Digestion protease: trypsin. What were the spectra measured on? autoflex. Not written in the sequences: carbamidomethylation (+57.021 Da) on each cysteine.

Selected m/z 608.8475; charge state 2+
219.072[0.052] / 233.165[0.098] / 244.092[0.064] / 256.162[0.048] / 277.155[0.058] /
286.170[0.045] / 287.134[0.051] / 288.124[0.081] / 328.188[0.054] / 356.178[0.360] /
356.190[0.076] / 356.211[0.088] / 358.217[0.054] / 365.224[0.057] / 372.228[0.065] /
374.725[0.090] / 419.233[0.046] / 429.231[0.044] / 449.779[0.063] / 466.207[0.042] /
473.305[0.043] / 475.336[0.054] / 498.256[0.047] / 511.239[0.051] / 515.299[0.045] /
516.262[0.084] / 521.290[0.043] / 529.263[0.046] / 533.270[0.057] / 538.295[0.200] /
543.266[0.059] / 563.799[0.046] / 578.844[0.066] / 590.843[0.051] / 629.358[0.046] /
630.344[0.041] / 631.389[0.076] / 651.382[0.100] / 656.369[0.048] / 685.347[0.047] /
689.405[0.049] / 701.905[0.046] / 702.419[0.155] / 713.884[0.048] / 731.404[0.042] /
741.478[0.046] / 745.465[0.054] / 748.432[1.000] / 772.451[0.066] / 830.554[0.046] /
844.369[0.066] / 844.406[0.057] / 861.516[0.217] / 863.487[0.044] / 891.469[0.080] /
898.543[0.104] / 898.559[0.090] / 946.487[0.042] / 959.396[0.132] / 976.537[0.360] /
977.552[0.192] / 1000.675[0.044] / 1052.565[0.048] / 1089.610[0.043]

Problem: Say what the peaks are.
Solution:
538.295,y_4
651.382,y_5 +I
748.432,y_6 +P
374.725,y_6²⁺
861.516,y_7 +L
976.537,y_8 +D
1089.610,y_9 +L
356.178,b_3 +[Delta:H(2)C(2)]-TLD
731.404,y_6-NH3
328.188,a_3
277.155,int(IY)

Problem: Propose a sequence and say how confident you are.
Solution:
- [Delta:H(2)C(2)]-TLDLPIYVTR (85%)

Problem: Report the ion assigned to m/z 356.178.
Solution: Peak m/z 356.178 -> b_3: the first 3 residues (TLD), charge 1+.

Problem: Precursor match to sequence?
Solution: By calculation the m/z is 608.8504, which means an error of -4.8 ppm.

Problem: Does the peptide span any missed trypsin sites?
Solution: None present.